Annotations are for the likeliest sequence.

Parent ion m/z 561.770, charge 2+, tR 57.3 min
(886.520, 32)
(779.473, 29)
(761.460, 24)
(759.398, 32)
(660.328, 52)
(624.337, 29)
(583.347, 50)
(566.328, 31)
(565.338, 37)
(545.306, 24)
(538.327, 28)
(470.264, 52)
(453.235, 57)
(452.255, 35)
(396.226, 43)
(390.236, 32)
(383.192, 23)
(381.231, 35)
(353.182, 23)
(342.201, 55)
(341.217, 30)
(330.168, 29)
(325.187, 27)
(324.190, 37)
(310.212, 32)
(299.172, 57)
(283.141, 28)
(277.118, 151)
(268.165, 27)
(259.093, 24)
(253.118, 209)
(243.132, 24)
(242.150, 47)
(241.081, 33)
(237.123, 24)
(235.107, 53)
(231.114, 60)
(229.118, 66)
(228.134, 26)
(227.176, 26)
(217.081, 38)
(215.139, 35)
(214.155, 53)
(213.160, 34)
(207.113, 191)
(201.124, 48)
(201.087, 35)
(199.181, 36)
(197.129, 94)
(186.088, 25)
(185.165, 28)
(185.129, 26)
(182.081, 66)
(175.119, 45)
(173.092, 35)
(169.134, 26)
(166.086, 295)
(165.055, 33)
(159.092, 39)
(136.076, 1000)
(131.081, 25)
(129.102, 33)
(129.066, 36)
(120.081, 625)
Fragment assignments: no ion series assigned
Best hit: unknown
Neutral mass: 1121.525 Da

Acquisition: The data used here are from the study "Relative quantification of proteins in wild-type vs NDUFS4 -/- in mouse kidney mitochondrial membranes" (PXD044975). The sample comes from Mus musculus. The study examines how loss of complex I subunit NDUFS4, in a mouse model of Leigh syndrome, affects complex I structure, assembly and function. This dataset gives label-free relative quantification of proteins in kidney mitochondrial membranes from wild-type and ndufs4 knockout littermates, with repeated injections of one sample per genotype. The sample: material: kidney mitochondrial membranes; genotype: Ndufs4 knockout (-/-); health: Leigh syndrome model; time: age 4-5 weeks. The sample was digested using trypsin. Fragmentation was carried out by HCD, with Q Exactive HF as the instrument.